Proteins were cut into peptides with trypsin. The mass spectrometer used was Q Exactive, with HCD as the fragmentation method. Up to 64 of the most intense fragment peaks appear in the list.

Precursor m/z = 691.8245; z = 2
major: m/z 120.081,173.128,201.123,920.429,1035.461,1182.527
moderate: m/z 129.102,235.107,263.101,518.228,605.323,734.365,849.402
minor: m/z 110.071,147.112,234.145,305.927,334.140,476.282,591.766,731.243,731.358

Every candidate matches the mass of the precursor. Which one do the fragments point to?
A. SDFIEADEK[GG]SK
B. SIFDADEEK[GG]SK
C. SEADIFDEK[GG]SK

Final answer: B, SIFDADEEK[GG]SK. Series b and y, matched ions: 5 for A, 12 for B and 4 for C.

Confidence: almost certain
Assignments: 147.112 (y1), 234.145 (y2), 476.282 (y3), 605.323 (y4), 734.365 (y5), 849.402 (y6), 920.429 (y7), 1035.461 (y8), 518.228 (y8^2), 1182.527 (y9), 591.766 (y9^2), 201.123 (b2), 129.102 (y1-H2O), 173.128 (a2), 235.107 (internal-FD-CO), 263.101 (internal-FD), 334.140 (internal-FDA), 120.081 (imm. F)